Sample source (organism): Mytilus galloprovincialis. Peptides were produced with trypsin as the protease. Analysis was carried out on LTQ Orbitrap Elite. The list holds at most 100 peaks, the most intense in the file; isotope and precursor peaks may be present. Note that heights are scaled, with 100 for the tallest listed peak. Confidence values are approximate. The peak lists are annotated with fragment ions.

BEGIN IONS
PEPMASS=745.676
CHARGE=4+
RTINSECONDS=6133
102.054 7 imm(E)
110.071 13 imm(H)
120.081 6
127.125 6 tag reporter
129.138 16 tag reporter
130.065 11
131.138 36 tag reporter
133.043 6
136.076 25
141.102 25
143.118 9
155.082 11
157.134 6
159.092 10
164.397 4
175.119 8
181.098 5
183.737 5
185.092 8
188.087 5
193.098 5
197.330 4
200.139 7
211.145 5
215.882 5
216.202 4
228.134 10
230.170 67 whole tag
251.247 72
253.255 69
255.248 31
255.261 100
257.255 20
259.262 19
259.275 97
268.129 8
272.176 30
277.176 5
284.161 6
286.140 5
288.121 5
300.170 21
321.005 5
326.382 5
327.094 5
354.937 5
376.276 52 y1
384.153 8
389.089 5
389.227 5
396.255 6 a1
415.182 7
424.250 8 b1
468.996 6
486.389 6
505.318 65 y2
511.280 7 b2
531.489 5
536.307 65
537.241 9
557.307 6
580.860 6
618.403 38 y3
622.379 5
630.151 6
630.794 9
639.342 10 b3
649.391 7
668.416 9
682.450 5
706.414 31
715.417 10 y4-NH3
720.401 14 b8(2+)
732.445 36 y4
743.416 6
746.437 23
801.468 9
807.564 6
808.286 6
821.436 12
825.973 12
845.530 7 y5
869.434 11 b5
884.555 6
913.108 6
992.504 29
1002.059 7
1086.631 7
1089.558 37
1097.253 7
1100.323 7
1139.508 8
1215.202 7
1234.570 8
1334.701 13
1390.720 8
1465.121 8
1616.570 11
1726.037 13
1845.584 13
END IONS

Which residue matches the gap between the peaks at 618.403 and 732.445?
The spacing comes out at 114.042. That corresponds to asparagine (N), residue mass 114.043.

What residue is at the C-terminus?
Lysine, symbol K.

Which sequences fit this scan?
[TMT6plex]-H[Carbamidomethyl]SQTEVK[TMT6plex]NPLPSTEAINLEK[TMT6plex] (90%)

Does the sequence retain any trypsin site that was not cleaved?
Missed cleavages: 1; C-terminal to K7.

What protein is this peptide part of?
Thymosin beta (MGAL_10B004180, A0A8B6DFA7), residues 142 to 161; it is shared, with other genes numbering 1.

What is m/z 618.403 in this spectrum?
The signal at m/z 618.403 is annotated y3: the last 3 residues (LEK), charge 1+.

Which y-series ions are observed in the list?
y1, y2, y3, y4 and y5.